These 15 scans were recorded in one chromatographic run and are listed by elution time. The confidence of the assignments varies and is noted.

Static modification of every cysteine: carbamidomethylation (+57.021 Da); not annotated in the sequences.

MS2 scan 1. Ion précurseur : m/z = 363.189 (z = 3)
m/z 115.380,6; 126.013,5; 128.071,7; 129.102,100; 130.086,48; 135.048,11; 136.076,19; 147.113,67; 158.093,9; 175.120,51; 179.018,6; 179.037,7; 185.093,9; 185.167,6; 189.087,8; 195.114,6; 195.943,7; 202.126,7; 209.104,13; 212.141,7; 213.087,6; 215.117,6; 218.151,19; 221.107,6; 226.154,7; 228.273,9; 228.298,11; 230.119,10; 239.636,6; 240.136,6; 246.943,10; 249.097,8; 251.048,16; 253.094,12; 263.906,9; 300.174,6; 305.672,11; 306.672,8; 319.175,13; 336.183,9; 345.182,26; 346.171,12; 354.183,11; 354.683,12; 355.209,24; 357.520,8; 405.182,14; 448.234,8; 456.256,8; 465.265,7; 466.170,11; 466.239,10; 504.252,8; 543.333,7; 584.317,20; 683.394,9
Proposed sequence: KM[Oxidation]EVTQHAK
Probability correct: 0.95
Molecular formula: C45H78N14O15S; Calculated mass: 1086.5492 Da; Backbone bonds with an ion: 5 of 8; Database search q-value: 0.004; Taxon: Bombyx mori
Fragment matches:
m/z 129.102: y1-H2O
m/z 130.086: y1-NH3
m/z 147.113: y1
m/z 212.141: b2-CH4SO
m/z 218.151: y2
m/z 355.209: y3
m/z 357.520: precursor-NH3³⁺
m/z 405.182: b3
m/z 466.239: y4-NH3
m/z 504.252: b4
m/z 584.317: y5
m/z 683.394: y6

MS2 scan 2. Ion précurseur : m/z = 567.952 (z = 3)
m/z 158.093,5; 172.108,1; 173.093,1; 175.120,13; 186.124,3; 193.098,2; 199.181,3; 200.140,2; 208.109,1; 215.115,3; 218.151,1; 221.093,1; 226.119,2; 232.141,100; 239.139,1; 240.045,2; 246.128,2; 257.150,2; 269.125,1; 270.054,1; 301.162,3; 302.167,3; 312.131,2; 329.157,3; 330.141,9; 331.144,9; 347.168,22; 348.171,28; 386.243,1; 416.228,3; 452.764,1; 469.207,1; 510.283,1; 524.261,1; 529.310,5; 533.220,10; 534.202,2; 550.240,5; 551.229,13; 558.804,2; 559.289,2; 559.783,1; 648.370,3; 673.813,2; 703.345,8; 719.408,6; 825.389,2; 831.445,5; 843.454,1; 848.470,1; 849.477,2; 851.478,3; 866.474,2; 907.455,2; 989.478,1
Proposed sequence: KNIPEGTHQYDLMR
Probability correct: 0.60
Fragment matches:
m/z 158.093: y1-NH3
m/z 175.120: y1
m/z 226.119: b2-NH3
m/z 673.813: y11²⁺
m/z 825.389: y6

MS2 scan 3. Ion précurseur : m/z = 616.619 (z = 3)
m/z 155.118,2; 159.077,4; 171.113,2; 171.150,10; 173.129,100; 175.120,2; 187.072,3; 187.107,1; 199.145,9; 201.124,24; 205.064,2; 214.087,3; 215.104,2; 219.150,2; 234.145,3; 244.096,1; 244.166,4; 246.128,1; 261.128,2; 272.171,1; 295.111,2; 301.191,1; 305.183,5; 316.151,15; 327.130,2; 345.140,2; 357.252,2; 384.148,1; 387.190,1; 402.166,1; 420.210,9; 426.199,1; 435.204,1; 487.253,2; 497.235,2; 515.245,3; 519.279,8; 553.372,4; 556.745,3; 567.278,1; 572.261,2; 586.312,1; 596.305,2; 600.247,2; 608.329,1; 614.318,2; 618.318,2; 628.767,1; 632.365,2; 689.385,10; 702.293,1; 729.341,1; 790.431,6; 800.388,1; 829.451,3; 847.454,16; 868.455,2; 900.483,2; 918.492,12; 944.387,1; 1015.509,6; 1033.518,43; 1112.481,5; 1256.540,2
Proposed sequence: VVVFM[Oxidation]GSPADQEHCQK
Probability correct: 0.90
Molecular formula: C78H122N22O26S2; Calculated mass: 1846.8342 Da; Backbone bonds with an ion: 8 of 15; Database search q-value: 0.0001
Fragment matches:
m/z 171.150: a2
m/z 199.145: b2
m/z 435.204: y3
m/z 556.745: y9²⁺
m/z 572.261: y4
m/z 600.247: y10²⁺
m/z 628.767: y11²⁺
m/z 702.293: y12²⁺
m/z 944.387: y7
m/z 1112.481: y9
m/z 1256.540: y11

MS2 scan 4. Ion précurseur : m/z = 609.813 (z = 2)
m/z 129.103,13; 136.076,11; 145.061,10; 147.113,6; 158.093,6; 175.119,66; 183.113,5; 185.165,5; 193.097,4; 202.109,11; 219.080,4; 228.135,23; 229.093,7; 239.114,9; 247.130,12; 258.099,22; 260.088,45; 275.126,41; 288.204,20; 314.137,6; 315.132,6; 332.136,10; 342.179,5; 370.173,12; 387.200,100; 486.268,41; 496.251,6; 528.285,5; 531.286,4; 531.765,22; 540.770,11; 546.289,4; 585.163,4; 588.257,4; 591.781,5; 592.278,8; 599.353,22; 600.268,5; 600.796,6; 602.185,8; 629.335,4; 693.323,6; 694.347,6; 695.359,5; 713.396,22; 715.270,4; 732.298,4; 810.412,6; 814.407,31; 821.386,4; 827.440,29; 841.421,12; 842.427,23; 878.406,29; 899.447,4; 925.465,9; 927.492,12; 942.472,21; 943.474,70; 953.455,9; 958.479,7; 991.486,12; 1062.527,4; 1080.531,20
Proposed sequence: AGVLGQM[Oxidation]EELR
Probability correct: 0.99
Molecular formula: C50H87N15O18S; Calculated mass: 1217.6074 Da; Backbone bonds with an ion: 7 of 10; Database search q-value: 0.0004
Fragment matches:
m/z 158.093: y1-NH3
m/z 175.119: y1
m/z 228.135: b3
m/z 288.204: y2
m/z 496.251: y8²⁺
m/z 546.289: y4
m/z 693.323: y5
m/z 814.407: y7-CH4SO
m/z 821.386: y6
m/z 878.406: y7
m/z 927.492: y8-CH4SO
m/z 991.486: y8
Another precursor seems to contribute: SGDMNNLVPDR/2 at m/z 609.28, with b2 145.061, b3 260.088, y3 387.200, y4 486.268, y5 599.353, y6 713.396, b7 732.298, y7 827.440, y8 958.479

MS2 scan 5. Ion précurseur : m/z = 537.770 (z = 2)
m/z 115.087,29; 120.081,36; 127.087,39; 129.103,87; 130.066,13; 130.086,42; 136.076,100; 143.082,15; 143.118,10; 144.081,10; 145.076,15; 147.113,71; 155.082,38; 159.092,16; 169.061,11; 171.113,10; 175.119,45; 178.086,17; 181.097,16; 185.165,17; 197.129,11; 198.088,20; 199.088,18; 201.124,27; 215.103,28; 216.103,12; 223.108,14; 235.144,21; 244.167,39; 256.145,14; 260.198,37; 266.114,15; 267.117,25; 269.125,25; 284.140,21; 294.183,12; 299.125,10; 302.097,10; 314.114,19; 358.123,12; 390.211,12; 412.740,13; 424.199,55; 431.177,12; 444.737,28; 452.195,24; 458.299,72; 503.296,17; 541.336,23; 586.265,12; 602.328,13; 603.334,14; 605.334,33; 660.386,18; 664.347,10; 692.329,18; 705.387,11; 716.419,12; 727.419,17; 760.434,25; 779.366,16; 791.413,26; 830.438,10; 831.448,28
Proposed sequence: EGPWM[Oxidation]PTLK
Probability correct: 0.99
Molecular formula: C49H75N11O14S; Calculated mass: 1073.5216 Da; Backbone bonds with an ion: 6 of 8; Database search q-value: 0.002; Taxon: Bombyx mori
Fragment matches:
m/z 129.103: y1-H2O
m/z 130.086: y1-NH3
m/z 147.113: y1
m/z 159.092: Imm-W
m/z 169.061: b2-H2O
m/z 260.198: y2
m/z 266.114: b3-H2O
m/z 412.740: y7-CH4SO²⁺
m/z 431.177: internal PWM[Oxidation]
m/z 444.737: y7²⁺
m/z 452.195: b4-H2O
m/z 458.299: y4
m/z 541.336: y5-CH4SO
m/z 605.334: y5
m/z 727.419: y6-CH4SO
m/z 791.413: y6

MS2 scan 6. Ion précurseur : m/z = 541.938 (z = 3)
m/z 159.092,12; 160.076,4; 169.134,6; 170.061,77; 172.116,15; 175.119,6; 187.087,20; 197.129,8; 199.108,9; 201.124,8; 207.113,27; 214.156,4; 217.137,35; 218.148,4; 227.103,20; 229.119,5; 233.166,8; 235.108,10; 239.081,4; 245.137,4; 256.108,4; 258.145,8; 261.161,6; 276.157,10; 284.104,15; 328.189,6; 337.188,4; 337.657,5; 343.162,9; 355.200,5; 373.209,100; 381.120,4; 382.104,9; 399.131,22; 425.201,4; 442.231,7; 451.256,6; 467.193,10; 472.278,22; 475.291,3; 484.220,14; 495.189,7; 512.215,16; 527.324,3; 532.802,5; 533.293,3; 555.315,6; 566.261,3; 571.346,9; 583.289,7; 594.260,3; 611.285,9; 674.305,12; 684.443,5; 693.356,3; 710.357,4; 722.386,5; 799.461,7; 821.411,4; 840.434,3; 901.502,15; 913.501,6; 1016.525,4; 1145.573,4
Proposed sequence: MISFEDPDTIKEAK
Probability correct: 0.90
Molecular formula: C71H114N16O25S; Calculated mass: 1622.7862 Da; Backbone bonds with an ion: 5 of 13; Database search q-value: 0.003; Taxon: Bombyx mori
Fragment matches:
m/z 201.124: y2-NH3
m/z 217.137: a2
m/z 218.148: y2
m/z 451.256: y8²⁺
m/z 475.291: y4
m/z 571.346: y5-NH3
m/z 901.502: y8
m/z 1016.525: y9
m/z 1145.573: y10

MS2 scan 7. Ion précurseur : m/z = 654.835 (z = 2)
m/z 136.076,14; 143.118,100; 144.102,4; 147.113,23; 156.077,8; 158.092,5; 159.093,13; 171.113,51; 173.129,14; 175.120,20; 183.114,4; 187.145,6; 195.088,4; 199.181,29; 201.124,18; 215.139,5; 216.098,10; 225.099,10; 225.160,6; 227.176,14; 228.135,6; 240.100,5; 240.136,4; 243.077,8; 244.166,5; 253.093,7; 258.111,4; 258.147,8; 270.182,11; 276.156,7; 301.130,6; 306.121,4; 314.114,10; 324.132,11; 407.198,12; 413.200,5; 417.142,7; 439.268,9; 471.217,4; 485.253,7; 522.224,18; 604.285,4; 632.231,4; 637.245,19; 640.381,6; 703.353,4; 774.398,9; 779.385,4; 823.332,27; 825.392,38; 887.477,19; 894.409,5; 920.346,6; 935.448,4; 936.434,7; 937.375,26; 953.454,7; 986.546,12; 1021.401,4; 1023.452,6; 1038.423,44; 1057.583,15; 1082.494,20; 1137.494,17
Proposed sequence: IIEQPQDYFR
Probability correct: 0.99
Molecular formula: C60H89N15O18; Calculated mass: 1307.6510 Da; Backbone bonds with an ion: 5 of 9; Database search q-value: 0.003; Taxon: Bombyx mori
Fragment matches:
m/z 136.076: Imm-Y
m/z 158.092: y1-NH3
m/z 175.120: y1
m/z 199.181: a2
m/z 227.176: b2
m/z 413.200: y6²⁺
m/z 485.253: y3
m/z 825.392: y6
m/z 935.448: y7-H2O
m/z 953.454: y7
m/z 1082.494: y8

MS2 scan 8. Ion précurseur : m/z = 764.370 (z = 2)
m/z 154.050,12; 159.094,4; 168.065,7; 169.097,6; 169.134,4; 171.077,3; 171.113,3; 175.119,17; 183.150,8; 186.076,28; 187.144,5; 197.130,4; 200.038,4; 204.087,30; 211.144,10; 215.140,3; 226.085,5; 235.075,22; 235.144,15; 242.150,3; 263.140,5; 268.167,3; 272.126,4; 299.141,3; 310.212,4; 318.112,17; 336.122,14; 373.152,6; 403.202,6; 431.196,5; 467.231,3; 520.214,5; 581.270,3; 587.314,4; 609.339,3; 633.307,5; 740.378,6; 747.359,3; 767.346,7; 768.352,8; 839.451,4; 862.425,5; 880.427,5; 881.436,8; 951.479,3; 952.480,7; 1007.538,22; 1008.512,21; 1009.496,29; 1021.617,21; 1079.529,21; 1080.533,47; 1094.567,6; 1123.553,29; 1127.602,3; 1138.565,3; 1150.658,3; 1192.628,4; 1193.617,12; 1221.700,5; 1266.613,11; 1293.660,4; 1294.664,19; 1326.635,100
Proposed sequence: SM[Oxidation]TIAGALWNYER
Probability correct: 0.99
Molecular formula: C67H102N18O21S; Calculated mass: 1526.7188 Da; Backbone bonds with an ion: 9 of 12; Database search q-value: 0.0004
Fragment matches:
m/z 159.094: Imm-W
m/z 171.077: b2-CH4SO
m/z 175.119: y1
m/z 235.075: b2
m/z 272.126: b3-CH4SO
m/z 318.112: b3-H2O
m/z 336.122: b3
m/z 431.196: b4-H2O
m/z 467.231: y3
m/z 581.270: y4
m/z 767.346: y5
m/z 862.425: y6-H2O
m/z 880.427: y6
m/z 951.479: y7
m/z 1079.529: y9
m/z 1192.628: y10
m/z 1293.660: y11

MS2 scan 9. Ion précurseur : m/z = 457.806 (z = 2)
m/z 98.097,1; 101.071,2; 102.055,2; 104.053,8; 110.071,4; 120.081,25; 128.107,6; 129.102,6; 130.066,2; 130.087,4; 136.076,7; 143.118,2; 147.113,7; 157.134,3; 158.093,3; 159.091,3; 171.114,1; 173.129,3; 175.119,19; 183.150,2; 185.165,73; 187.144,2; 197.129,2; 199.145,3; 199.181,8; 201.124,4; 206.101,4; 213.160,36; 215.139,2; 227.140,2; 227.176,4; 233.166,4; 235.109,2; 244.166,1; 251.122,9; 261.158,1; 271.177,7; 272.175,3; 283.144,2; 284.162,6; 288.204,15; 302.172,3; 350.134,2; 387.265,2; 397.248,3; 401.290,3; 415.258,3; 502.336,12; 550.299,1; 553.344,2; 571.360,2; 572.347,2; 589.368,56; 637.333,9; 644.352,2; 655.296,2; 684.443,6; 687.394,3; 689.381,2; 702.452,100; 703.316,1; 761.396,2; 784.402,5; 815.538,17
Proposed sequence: VLLSTILR
Probability correct: 0.70
Runners-up: VILSTILR (0.30)
I/L variants: identical fragment masses.
Fragment matches for the leading candidate:
m/z 158.093: y1-NH3
m/z 173.129: internal LS-CO
m/z 175.119: y1
m/z 185.165: a2
m/z 187.144: internal TI-CO
m/z 197.129: internal TI-H2O
m/z 199.181: internal LL-CO
m/z 201.124: internal LS
m/z 213.160: b2
m/z 215.139: internal TI
m/z 227.176: internal LL
m/z 271.177: y2-NH3
m/z 284.162: internal LST-H2O
m/z 288.204: y2
m/z 302.172: internal LST
m/z 401.290: y3
m/z 415.258: internal LLST
m/z 502.336: y4
m/z 571.360: y5-H2O
m/z 572.347: y5-NH3
m/z 589.368: y5
m/z 684.443: y6-H2O
m/z 702.452: y6
m/z 815.538: y7

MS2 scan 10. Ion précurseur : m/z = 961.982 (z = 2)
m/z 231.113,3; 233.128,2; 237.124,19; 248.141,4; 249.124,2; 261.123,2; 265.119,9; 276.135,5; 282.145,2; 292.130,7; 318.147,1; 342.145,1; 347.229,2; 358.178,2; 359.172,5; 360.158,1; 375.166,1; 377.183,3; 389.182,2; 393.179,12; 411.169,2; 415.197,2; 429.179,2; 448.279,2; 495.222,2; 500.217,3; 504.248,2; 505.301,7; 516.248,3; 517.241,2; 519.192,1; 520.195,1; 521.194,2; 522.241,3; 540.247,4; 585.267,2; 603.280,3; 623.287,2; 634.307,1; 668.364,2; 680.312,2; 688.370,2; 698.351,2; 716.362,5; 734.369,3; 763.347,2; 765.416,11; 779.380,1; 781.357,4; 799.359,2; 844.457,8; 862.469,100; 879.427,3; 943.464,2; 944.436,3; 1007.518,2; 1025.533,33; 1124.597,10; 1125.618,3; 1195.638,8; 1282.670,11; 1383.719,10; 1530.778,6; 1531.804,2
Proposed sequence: TYQFTSAVYPPYGTSIK
Probability correct: 0.99
Molecular formula: C91H131N19O27; Calculated mass: 1921.9462 Da; Backbone bonds with an ion: 13 of 16; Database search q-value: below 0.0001
Fragment matches:
m/z 231.113: internal FT-H2O
m/z 233.128: internal YP-CO
m/z 237.124: a2
m/z 248.141: internal QF-CO
m/z 249.124: internal FT
m/z 261.123: internal YP
m/z 265.119: b2
m/z 276.135: internal QF
m/z 292.130: internal YQ
m/z 318.147: internal PYG
m/z 347.229: y3
m/z 358.178: internal YPP
m/z 359.172: internal QFT-H2O
m/z 375.166: b3-H2O
m/z 377.183: internal QFT
m/z 393.179: b3
m/z 415.197: internal PPYG
m/z 448.279: y4
m/z 505.301: y5
m/z 516.248: internal PPYGT
m/z 522.241: b4-H2O
m/z 540.247: b4
m/z 603.280: internal PPYGTS
m/z 623.287: b5-H2O
m/z 668.364: y6
m/z 765.416: y7
m/z 781.357: b7-H2O
m/z 799.359: b7
m/z 844.457: y8-H2O
m/z 862.469: y8
m/z 1007.518: y9-H2O
m/z 1025.533: y9
m/z 1124.597: y10
m/z 1195.638: y11
m/z 1282.670: y12
m/z 1383.719: y13
m/z 1530.778: y14

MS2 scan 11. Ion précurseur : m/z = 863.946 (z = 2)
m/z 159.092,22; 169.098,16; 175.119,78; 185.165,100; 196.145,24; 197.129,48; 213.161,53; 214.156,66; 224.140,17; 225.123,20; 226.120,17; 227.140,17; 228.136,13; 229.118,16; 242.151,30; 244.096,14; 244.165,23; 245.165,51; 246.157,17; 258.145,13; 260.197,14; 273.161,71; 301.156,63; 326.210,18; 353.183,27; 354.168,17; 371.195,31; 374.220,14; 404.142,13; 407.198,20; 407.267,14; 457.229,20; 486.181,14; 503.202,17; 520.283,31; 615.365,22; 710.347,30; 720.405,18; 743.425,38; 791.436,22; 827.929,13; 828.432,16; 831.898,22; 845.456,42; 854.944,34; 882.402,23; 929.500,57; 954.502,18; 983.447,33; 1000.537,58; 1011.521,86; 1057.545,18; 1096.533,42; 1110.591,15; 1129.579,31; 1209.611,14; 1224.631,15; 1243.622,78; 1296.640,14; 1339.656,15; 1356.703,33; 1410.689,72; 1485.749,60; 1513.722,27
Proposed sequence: QIEINEAWQQLQAR
Probability correct: 0.99
Molecular formula: C75H119N23O24; Calculated mass: 1725.8798 Da; Backbone bonds with an ion: 11 of 13; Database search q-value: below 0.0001
Fragment matches:
m/z 159.092: Imm-W
m/z 175.119: y1
m/z 214.156: a2
m/z 224.140: b2-H2O
m/z 225.123: b2-NH3
m/z 242.151: b2
m/z 246.157: y2
m/z 353.183: b3-H2O
m/z 354.168: b3-NH3
m/z 371.195: b3
m/z 374.220: y3
m/z 615.365: y5
m/z 743.425: y6
m/z 854.944: precursor-H2O²⁺
m/z 929.500: y7
m/z 1000.537: y8
m/z 1129.579: y9
m/z 1243.622: y10
m/z 1356.703: y11
m/z 1485.749: y12

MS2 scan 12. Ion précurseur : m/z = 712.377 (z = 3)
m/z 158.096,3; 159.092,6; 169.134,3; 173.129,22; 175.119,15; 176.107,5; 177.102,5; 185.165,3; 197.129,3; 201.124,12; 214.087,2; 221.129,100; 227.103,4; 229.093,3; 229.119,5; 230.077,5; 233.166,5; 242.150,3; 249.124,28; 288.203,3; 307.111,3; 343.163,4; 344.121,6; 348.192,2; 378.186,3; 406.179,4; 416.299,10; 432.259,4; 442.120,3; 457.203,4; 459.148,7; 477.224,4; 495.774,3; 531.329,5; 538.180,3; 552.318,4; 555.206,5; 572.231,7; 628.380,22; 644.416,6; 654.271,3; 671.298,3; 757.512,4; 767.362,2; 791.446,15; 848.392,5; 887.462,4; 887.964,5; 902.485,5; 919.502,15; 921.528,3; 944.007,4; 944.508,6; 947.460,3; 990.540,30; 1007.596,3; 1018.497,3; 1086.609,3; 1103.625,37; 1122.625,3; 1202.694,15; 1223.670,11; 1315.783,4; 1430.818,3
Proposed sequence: TFLDNNDLVLAQYPDKLR
Probability correct: 0.99
Molecular formula: C96H151N25O30; Calculated mass: 2134.1059 Da; Backbone bonds with an ion: 14 of 17; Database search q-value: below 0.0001; Taxon: Bombyx mori
Fragment matches:
m/z 158.096: y1-NH3
m/z 175.119: y1
m/z 201.124: internal LD-CO
m/z 221.129: a2
m/z 229.093: internal NN
m/z 229.119: internal LD
m/z 230.077: internal DN
m/z 249.124: b2
m/z 288.203: y2
m/z 343.163: internal LDN
m/z 344.121: internal DNN
m/z 416.299: y3
m/z 457.203: internal LDNN
m/z 459.148: internal DNND
m/z 495.774: y8²⁺
m/z 531.329: y4
m/z 552.318: y9²⁺
m/z 628.380: y5
m/z 791.446: y6
m/z 887.462: y15²⁺
m/z 887.964: y15²⁺ 13C
m/z 919.502: y7
m/z 944.007: y16²⁺
m/z 944.508: y16²⁺ 13C
m/z 990.540: y8
m/z 1103.625: y9
m/z 1202.694: y10
m/z 1315.783: y11
m/z 1430.818: y12

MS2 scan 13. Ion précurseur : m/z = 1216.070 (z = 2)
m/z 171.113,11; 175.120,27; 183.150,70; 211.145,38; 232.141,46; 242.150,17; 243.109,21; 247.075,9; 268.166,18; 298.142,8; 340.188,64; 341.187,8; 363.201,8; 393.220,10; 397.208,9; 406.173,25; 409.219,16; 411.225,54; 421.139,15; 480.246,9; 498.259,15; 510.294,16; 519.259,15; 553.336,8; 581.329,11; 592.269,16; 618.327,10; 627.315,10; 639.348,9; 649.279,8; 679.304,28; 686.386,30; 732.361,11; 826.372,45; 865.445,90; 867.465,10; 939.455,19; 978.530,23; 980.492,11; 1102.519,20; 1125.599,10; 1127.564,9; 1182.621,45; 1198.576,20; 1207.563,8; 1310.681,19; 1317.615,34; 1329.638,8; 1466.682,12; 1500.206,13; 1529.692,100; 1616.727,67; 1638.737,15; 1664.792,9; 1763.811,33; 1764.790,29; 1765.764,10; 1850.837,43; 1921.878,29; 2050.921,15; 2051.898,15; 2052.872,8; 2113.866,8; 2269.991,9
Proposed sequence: GIPIEASFSPDSQYIFSGSTDGR
Probability correct: 0.90
Molecular formula: C107H159N27O38; Calculated mass: 2430.1339 Da; Backbone bonds with an ion: 16 of 22; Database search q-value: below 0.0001; Taxon: Bombyx mori
Fragment matches:
m/z 171.113: b2
m/z 175.120: y1
m/z 183.150: internal IP-CO
m/z 211.145: internal IP
m/z 232.141: y2
m/z 268.166: b3
m/z 340.188: internal PIE
m/z 411.225: internal PIEA
m/z 498.259: internal PIEAS
m/z 510.294: b5
m/z 553.336: a6
m/z 581.329: b6
m/z 592.269: y6
m/z 679.304: y7
m/z 826.372: y8
m/z 939.455: y9
m/z 1102.519: y10
m/z 1207.563: precursor-NH3²⁺
m/z 1317.615: y12
m/z 1329.638: b13
m/z 1529.692: y14
m/z 1616.727: y15
m/z 1763.811: y16
m/z 1850.837: y17
m/z 1921.878: y18
m/z 2050.921: y19

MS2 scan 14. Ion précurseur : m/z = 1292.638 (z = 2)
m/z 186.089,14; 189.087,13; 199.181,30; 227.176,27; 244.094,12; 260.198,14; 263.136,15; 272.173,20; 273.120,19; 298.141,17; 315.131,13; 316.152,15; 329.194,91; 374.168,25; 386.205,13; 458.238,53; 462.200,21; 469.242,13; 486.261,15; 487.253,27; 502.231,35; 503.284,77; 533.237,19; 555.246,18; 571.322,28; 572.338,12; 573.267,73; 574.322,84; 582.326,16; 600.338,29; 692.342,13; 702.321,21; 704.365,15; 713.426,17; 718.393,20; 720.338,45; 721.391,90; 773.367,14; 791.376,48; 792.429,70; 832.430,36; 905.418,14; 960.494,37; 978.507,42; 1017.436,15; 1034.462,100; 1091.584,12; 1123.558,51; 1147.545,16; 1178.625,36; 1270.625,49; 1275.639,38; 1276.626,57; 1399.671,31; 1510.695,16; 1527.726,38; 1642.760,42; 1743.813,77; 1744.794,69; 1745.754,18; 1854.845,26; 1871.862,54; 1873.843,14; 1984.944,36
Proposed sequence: LITSGQLQTDQEFYQNFIEGPR
Probability correct: 0.99
Molecular formula: C115H174N30O38; Calculated mass: 2583.2605 Da; Backbone bonds with an ion: 16 of 21; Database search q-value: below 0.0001; Taxon: Bombyx mori
Fragment matches:
m/z 199.181: a2
m/z 227.176: b2
m/z 272.173: y2
m/z 273.120: internal SGQ
m/z 329.194: y3
m/z 374.168: internal TSGQ
m/z 386.205: internal SGQL
m/z 458.238: y4
m/z 571.322: y5
m/z 582.326: b6-H2O
m/z 600.338: b6
m/z 713.426: b7
m/z 718.393: y6
m/z 832.430: y7
m/z 960.494: y8
m/z 1123.558: y9
m/z 1270.625: y10
m/z 1399.671: y11
m/z 1510.695: y12-NH3
m/z 1527.726: y12
m/z 1642.760: y13
m/z 1743.813: y14
m/z 1854.845: y15-NH3
m/z 1871.862: y15
m/z 1984.944: y16

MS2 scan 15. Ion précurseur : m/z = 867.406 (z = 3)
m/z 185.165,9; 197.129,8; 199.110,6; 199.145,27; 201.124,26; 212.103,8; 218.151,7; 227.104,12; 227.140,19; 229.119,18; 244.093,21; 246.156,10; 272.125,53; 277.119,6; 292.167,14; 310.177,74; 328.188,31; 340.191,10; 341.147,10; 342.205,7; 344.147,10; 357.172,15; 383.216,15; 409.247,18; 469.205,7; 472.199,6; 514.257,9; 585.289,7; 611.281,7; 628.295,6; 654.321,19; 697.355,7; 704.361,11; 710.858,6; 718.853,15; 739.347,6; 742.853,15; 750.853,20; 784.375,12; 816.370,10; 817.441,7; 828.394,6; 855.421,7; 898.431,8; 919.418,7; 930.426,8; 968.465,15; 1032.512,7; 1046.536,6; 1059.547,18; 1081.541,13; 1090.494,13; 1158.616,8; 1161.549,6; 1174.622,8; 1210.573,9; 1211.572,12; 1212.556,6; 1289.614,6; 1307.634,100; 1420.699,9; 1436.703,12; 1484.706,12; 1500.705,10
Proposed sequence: GVDLDQLLDMPNEQLM[Oxidation]ELM[Oxidation]HAR
Probability correct: 0.70
Runners-up: GVDLDQLLDM[Oxidation]PNEQLM[Oxidation]ELMHAR (0.20)
Same sequence; the site is what is uncertain.
Taxon: Bombyx mori
Fragment matches for the leading candidate:
m/z 246.156: y2
m/z 272.125: b3
m/z 383.216: y3
m/z 628.295: b6
m/z 718.853: y12-CH4SO²⁺
m/z 750.853: y12²⁺
m/z 784.375: y13-CH4SO²⁺
m/z 816.370: y13²⁺
m/z 855.421: y7-CH4SO
m/z 898.431: y15-CH4SO²⁺
m/z 919.418: y7
m/z 930.426: y15²⁺
m/z 1032.512: y8
m/z 1289.614: y10
m/z 1436.703: y12-CH4SO
m/z 1500.705: y12

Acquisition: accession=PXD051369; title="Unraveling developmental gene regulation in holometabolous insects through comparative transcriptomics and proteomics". Biological source: Bombyx mori. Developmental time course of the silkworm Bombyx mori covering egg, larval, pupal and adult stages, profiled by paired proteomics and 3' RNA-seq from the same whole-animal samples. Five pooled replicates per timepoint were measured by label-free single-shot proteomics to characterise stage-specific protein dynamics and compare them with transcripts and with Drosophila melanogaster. Digestion was done with trypsin. These are HCD spectra acquired on Orbitrap Exploris 480.